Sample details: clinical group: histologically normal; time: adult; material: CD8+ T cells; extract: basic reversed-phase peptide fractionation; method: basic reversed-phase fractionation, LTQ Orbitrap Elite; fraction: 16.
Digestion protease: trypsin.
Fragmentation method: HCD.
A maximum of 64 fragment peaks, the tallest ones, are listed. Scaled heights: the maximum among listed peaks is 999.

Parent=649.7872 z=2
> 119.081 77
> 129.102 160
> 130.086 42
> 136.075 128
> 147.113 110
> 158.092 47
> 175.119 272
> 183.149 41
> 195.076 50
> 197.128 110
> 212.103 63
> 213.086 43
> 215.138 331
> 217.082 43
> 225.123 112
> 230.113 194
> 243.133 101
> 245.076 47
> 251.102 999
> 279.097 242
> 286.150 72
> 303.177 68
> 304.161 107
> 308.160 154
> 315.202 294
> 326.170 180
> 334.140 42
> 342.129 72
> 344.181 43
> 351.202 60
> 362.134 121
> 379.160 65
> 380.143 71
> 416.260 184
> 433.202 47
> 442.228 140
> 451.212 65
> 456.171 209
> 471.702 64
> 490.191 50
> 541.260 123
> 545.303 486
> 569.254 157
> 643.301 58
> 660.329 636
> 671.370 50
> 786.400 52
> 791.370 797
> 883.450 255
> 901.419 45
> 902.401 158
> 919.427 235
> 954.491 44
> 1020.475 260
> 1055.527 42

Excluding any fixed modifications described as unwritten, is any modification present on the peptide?
Yes. Modification(s): deamidation on N6.

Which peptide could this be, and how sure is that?
DYTQMN[+0.9840]ELQR
Match confidence: 0.99

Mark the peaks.
136.075 -> immonium Y | 158.092 -> y1-NH3 | 175.119 -> y1 | 212.103 -> TQ-H2O internal | 215.138 -> EL-CO internal | 217.082 -> N[+0.9840]E-CO internal | 225.123 -> EL-H2O internal | 230.113 -> TQ internal | 243.133 -> EL internal | 245.076 -> N[+0.9840]E internal | 251.102 -> a2 | 279.097 -> b2 | 286.150 -> y2-NH3 | 303.177 -> y2 | 362.134 -> b3-H2O | 380.143 -> b3 | 416.260 -> y3 | 451.212 -> y7-H2O++ | 490.191 -> b4-H2O | 545.303 -> y4 | 643.301 -> y5-NH3 | 660.329 -> y5 | 791.370 -> y6 | 901.419 -> y7-H2O | 902.401 -> y7-NH3 | 919.427 -> y7 | 1020.475 -> y8

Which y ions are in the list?
y1, y2, y3, y4, y5, y6, y7 and y8.